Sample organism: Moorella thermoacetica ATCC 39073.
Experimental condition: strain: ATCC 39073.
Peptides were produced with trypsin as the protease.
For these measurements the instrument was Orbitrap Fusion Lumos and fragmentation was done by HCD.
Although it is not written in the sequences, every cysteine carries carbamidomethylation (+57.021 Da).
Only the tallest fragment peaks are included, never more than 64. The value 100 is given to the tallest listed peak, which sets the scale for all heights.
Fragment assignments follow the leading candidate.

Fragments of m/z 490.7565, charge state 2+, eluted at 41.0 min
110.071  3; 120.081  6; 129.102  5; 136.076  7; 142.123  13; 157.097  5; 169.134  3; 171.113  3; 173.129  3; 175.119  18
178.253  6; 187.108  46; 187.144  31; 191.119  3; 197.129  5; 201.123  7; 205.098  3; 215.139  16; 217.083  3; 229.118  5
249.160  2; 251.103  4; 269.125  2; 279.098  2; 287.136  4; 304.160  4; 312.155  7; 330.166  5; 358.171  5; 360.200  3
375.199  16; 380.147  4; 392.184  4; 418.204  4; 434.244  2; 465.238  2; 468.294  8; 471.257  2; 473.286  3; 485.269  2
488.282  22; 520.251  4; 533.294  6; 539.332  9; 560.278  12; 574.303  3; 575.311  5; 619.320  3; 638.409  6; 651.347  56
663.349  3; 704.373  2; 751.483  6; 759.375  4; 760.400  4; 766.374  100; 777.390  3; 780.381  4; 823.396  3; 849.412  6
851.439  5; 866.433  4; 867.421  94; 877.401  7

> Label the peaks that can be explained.
  175.12 y1
  304.16 y2
  375.20 y3
  488.28 y4
  651.35 y5
  766.37 y6
  867.42 y7
  215.14 b2
  330.17 b3
  287.14 y2-NH3
  358.17 y3-NH3
  471.26 y4-NH3
  849.41 y7-H2O
  197.13 b2-H2O
  312.16 b3-H2O
  187.14 a2
  217.08 internal-TD
  251.10 internal-DY-CO
  279.10 internal-DY
  380.15 internal-TDY
  392.18 internal-DYL
  136.08 Imm-Y

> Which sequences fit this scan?
ITDYLAER - very strong

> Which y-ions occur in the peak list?
y1, y2, y3, y4, y5, y6 and y7.